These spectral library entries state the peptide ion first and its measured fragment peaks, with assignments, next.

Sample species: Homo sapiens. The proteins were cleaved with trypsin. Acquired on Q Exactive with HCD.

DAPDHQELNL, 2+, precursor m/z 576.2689
119.570	6	?
129.102	10	?
132.102	26	y1
136.076	12	?
159.076	67	a2
175.119	6	?
187.071	30	b2
200.139	10	?
201.124	9	?
210.024	7	?
211.108	8	?
212.091	8	?
228.134	30	y2-18
229.118	36	y2-17
235.143	12	?
246.145	49	y2
254.151	8	?
304.162	6	?
355.067	9	?
395.178	6	?
397.159	7	b7(2+)
409.176	32	?
417.692	42	?
418.185	63	?
440.208	11	?
444.217	9	?
444.546	7	?
444.743	10	?
445.120	100	?
445.187	9	b8-17(2+)
445.251	10	?
445.303	18	?
445.744	27	?
446.236	11	?
453.703	8	b8(2+)
462.279	11	?
462.786	8	?
474.724	12	y8-17(2+)
475.218	7	?
478.204	7	int(PDHQ)
483.236	10	y8(2+)
509.180	6	?
510.718	6	b9(2+)
511.209	7	?
536.210	6	b5
574.570	25	?
607.245	20	int(PDHQE)
664.256	9	?
720.322	10	?
779.349	19	?
793.310	70	b7
834.368	33	?
835.365	36	?
878.392	8	?
880.399	30	?
888.471	22	?
906.395	85	b8
923.546	31	?
937.444	6	?
948.455	10	?
965.470	20	y8
1004.381	6	?
1020.443	35	b9
1021.425	90	?
P(correct): 0.99

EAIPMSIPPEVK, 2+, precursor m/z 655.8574
102.056	5	a1
110.072	7	?
110.841	4	?
120.081	36	?
129.103	10	y1-18
130.087	5	y1-17
136.076	6	?
147.113	11	y1
153.103	8	?
173.093	11	a2
183.077	12	b2-18
199.182	17	?
201.087	84	b2
201.106	23	int(PM-28)
210.026	9	?
211.145	3	int(IP)
227.103	6	int(PE)
227.176	11	?
229.101	23	int(PM)
230.115	19	?
244.093	5	?
244.167	5	?
246.182	10	y2
249.124	6	?
259.943	13	?
268.166	10	?
298.123	8	int(PMS-18)
314.173	12	b3
316.133	13	int(PMS)
321.131	5	?
324.157	5	int(PPE)
344.181	7	?
345.144	4	?
401.222	6	?
411.207	8	?
412.228	5	?
429.220	9	int(IPMS)
490.269	9	y9-18(2+)
491.233	9	?
499.275	97	y9(2+)
540.285	5	?
551.320	6	y5-18
555.816	6	y10(2+)
569.331	96	y5
586.336	11	?
644.816	6	?
645.322	7	?
654.041	21	?
682.411	7	y6
739.402	3	?
752.370	6	?
761.391	7	?
764.400	5	?
768.400	8	?
769.449	46	y7
851.431	5	?
900.493	15	y8
901.484	7	?
915.460	8	?
997.543	100	y9
1062.532	5	?
1107.623	7	?
1288.630	8	?
1289.646	8	?
P(correct): 0.99

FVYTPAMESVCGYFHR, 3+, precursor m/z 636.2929
120.081	100	F immonium
133.086	50	?
136.076	48	Y immonium
171.114	10	?
175.119	13	y1
178.054	39	?
201.124	10	?
210.026	31	?
214.155	9	?
219.150	87	a2
221.092	10	?
234.024	9	?
244.167	9	?
247.145	34	b2
279.134	67	?
286.103	13	?
304.114	25	?
311.126	12	?
334.177	8	?
336.119	51	?
371.188	10	?
372.180	9	?
403.197	12	?
409.212	10	?
410.210	12	b3
417.203	9	?
429.178	11	int(PAME)
438.197	9	?
456.211	11	?
459.248	11	y3
462.164	8	?
489.161	15	?
506.189	43	?
524.199	46	?
535.240	9	?
574.255	10	?
592.267	26	?
601.266	23	?
603.285	8	?
609.288	41	?
615.263	12	?
615.358	30	?
617.221	11	?
618.235	29	?
619.265	16	?
638.222	10	?
679.327	12	y5
698.810	87	y12(2+)
719.334	12	?
749.832	14	?
782.333	31	y6
832.424	18	?
833.425	28	?
851.414	30	?
883.410	9	?
903.546	14	?
943.499	15	?
961.467	9	?
968.443	14	y8
969.425	9	?
989.577	8	?
990.585	62	?
1396.613	13	y12
1456.055	8	?
P(correct): 0.99